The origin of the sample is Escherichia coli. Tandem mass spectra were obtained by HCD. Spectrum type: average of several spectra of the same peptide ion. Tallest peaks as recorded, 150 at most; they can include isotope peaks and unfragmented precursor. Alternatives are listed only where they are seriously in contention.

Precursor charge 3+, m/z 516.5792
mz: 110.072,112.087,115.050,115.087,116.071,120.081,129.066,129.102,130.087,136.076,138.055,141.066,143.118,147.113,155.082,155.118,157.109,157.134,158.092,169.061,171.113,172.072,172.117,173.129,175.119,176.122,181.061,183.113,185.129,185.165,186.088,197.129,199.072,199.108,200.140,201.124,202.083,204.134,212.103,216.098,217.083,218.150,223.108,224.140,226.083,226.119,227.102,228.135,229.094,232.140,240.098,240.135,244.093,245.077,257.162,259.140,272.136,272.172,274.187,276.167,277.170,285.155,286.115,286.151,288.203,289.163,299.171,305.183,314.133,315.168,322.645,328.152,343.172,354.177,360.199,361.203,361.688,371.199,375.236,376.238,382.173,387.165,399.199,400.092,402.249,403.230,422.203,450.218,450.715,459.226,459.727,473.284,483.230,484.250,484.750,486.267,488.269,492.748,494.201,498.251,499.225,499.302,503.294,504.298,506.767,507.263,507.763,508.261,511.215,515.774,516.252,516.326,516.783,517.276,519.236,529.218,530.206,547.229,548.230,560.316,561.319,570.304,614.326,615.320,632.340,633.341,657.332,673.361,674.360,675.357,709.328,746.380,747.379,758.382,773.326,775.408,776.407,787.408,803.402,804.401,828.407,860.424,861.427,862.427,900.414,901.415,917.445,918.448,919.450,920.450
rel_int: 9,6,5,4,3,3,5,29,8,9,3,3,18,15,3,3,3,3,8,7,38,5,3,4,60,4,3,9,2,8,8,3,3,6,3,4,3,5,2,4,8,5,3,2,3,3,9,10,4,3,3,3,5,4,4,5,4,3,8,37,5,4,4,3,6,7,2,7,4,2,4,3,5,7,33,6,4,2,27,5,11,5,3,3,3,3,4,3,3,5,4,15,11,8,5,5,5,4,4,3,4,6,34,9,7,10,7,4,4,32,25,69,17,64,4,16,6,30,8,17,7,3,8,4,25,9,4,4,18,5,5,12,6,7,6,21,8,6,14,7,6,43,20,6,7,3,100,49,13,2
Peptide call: ERM[Oxidation]NPETNSIANR
Estimated confidence: firm, 99%
Elemental formula: C60H102N22O24S
Matched intensity: 23%
Protein match: NADH-quinone oxidoreductase subunit A (nuoA, P0AFC3)
Taxon: Escherichia coli
Stretches of unproven order: E1-R2, M3-N4
Labelled peaks:
175.119 → y1
289.163 → y2
360.199 → y3
473.284 → y4
560.316 → y5
674.360 → y6
775.408 → y7
286.151 → b2
547.229 → b4
322.645 → b5 2+
773.326 → b6
387.165 → b6 2+
157.109 → y1-H2O
158.092 → y1-NH3
272.136 → y2-NH3
343.172 → y3-NH3
657.332 → y6-NH3
758.382 → y7-NH3
483.230 → b4-CH4SO
529.218 → b4-H2O
530.206 → b4-NH3
314.133 → b5-NH3 2+
709.328 → b6-CH4SO
519.236 → a4
299.171 → IAN internal
315.168 → NSI internal
328.152 → PET internal
112.087 → immonium R-NH3
176.122 → y1 iso1
361.203 → y3 iso1
548.230 → b4 iso1
561.319 → y5 iso1
675.357 → y6 iso1
776.407 → y7 iso1